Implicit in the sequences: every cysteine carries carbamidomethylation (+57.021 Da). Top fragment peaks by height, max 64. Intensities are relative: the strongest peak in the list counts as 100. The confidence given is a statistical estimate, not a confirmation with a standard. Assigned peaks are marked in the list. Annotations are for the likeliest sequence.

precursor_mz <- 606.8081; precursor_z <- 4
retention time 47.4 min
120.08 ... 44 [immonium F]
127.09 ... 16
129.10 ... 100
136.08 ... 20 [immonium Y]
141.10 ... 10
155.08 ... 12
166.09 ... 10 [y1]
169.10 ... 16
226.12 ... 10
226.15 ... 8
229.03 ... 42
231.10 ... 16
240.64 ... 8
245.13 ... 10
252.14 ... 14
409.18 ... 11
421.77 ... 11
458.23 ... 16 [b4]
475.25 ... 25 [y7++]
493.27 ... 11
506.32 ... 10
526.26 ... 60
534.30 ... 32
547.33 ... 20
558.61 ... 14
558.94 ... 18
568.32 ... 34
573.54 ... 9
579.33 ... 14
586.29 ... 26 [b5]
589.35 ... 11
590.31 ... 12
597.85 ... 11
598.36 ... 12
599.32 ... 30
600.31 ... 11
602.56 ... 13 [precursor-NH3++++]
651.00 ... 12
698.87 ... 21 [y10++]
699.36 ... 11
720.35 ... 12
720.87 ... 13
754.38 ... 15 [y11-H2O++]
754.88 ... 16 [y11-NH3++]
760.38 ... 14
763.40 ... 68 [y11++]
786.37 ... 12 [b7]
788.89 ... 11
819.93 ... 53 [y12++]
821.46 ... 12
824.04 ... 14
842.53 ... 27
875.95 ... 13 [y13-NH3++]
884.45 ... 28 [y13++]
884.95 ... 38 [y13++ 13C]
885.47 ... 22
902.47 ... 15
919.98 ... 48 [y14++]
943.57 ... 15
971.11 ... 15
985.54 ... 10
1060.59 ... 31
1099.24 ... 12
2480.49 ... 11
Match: KEEAQAEIEQYRLQREKEF
Match confidence: probable
Alternatives: -
Mods: none | Backbone bonds with an ion: 8 of 18 | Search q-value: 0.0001 | Organism: Homo sapiens | Order taken from the database: K1-A4, Q10-R12, L13-E18

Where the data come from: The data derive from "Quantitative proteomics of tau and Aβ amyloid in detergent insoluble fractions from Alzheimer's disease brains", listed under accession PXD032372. Sample organism: Homo sapiens. The sample: material: frontal cortex; clinical group: Alzheimer's disease. The peptides result from digestion with Lys-N. Note that the data were acquired on Orbitrap Eclipse with HCD fragmentation.